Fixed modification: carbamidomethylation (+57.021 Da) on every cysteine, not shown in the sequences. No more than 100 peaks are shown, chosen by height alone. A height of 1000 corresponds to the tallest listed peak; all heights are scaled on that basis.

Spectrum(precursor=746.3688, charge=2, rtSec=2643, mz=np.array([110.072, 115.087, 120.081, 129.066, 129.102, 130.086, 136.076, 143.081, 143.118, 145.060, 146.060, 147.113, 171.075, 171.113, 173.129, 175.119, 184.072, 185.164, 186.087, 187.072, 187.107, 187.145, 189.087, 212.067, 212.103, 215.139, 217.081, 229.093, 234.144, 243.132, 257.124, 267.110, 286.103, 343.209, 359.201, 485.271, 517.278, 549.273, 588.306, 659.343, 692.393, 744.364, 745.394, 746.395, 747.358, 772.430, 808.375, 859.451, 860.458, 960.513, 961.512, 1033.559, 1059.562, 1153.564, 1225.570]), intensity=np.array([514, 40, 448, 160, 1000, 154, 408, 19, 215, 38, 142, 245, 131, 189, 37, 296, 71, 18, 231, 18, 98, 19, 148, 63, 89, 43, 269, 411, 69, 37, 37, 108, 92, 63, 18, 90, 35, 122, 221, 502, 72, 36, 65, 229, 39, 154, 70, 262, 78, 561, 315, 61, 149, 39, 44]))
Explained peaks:
  175.12 y1 +R
  343.21 y3 +PA
  517.28 y5 +SS
  588.31 y6 +A
  659.34 y7 +A
  772.43 y8 +L
  859.45 y9 +S
  960.51 y10 +T
  1059.56 y11 +V
  217.08 b2 +TD
  286.10 b3-H2O
  189.09 a2
  860.46 y9+i
  961.51 y10+i
Top candidate: TDSEVTSLAASSPAR, 99%
Modified residues: none
Precursor error: +1.2 ppm
Intensity explained: 35%
Bonds covered: 10 of 14
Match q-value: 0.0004
Precursor neutral mass: 1490.723 Da
Residues whose order the peaks leave open: T1-D2, S3-E4, P13-A14

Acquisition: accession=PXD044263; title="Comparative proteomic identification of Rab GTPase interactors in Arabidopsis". This sample is of Arabidopsis thaliana origin. The sample: strain: Col-0; material: roots; treatment: naphthyl acetic acid; dose: 5 µM; time: 3 days after treatment (17 days growth); medium: 0.3x Murashige and Skoog, 1% sucrose, liquid; extract: anti-GFP co-immunoprecipitation of crosslinked microsomes. Digestion was done with trypsin. Acquired on Q Exactive.